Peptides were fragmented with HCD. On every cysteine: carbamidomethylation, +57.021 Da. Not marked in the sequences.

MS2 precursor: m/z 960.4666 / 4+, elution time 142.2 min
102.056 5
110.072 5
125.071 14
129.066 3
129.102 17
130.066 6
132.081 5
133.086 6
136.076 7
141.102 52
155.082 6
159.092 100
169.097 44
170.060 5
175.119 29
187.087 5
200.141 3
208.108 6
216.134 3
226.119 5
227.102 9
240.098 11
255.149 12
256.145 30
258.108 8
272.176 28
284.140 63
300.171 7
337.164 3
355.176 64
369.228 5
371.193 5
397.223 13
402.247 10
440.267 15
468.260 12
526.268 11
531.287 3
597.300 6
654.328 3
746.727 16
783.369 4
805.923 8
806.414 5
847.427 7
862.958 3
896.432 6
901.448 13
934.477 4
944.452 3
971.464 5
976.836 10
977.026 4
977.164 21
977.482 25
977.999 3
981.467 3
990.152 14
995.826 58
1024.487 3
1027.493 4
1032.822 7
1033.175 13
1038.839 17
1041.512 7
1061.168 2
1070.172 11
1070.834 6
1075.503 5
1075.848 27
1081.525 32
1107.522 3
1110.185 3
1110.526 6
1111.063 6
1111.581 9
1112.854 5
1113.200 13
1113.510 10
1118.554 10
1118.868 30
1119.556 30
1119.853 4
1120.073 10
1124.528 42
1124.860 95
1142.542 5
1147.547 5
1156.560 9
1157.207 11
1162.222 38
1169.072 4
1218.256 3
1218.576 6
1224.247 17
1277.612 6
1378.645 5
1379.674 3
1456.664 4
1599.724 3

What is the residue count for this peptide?
Peptide length = 31 residues.

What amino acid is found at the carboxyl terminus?
Arginine [R].

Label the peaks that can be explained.
175.119 → y1
402.247 → y3
531.287 → y4
805.923 → y13(2+)
977.026 → y16(2+)
1041.512 → y17(2+)
746.727 → y18(3+)
901.448 → y21(3+)
944.452 → y22(3+)
995.826 → y24(3+)
1038.839 → y25(3+)
1081.525 → y26(3+)
1124.528 → y27(3+)
1162.222 → y28(3+)
1224.247 → y29(3+)
169.097 → b2
355.176 → b3
468.260 → b4
597.300 → b5
934.477 → y7-NH3
1277.612 → y10-NH3
1378.645 → y11-NH3
1111.063 → y18-NH3(2+)
337.164 → b3-H2O
141.102 → a2
440.267 → a4
155.082 → internal GP
216.134 → internal SK
227.102 → internal PE
240.098 → internal EQ-H2O
256.145 → internal PW-CO
258.108 → internal EQ
272.176 → internal WI-CO
284.140 → internal PW
300.171 → internal WI
371.193 → internal IEQ
397.223 → internal PWI
526.268 → internal PWIE
654.328 → internal PWIEQ
783.369 → internal PWIEQE
102.056 → E immonium
136.076 → Y immonium
159.092 → W immonium
1124.860 → y27(3+)+i

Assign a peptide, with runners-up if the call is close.
APWIEQEGPEYWDRETQISKTNTQTYRENLR
Certainty: secure, 99%

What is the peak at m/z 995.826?
At m/z 995.826: y24(3+), corresponding to the last 24 residues (GPEYWDRETQISKTNTQTYRENLR), charge 3+.